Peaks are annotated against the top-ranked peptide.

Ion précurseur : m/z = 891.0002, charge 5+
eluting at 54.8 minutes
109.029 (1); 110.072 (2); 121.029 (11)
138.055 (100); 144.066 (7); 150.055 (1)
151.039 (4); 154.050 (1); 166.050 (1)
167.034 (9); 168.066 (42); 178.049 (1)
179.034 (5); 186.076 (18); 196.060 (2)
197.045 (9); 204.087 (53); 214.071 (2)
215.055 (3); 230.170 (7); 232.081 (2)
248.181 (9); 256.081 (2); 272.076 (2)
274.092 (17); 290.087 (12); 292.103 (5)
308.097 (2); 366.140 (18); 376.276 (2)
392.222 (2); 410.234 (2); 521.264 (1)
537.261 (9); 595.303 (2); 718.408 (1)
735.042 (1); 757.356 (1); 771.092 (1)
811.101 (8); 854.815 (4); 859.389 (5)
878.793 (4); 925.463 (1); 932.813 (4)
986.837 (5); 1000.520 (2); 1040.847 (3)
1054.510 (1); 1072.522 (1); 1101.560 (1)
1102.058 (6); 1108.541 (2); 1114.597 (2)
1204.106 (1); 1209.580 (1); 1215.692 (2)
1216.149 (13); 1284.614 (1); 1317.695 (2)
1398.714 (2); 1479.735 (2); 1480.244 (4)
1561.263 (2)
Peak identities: 138.055: ox HexNAc fragment, 204.087: ox HexNAc, 168.066: ox HexNAc-2H2O, 366.140: ox HexHexNAc, 186.076: ox HexNAc-H2O, 274.092: ox NeuAc-H2O, 144.066: ox HexNAc fragment, 230.170: whole tag, 1102.058: Y1^2, 292.103: ox NeuAc, 110.072: immonium H, 376.276: y(1), 1000.520: Y0^2, 925.463: b(6), 1054.510: b(7)-H2O, 1072.522: b(7), 735.042: Y1^3, 1209.580: b(8), 1284.614: Y3^2
Suggested sequence: [TMT6plex]-HTEQAEFHVSDNK[TMT6plex] carrying about 2450 Da of N-glycan of unsettled composition, taking the precursor as the M+1 isotope peak, 0.90

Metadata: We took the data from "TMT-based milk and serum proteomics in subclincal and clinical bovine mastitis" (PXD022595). Origin (species): Bos taurus. BCA protein assay; 35 µg protein reduced (DTT), alkylated (IAA), acetone-precipitated, trypsin-digested; TMT sixplex labelling with pooled internal standard; DDA LC-MS/MS on Q Exactive. Sample conditions: material: serum. Digested with trypsin. Data were collected on Q Exactive.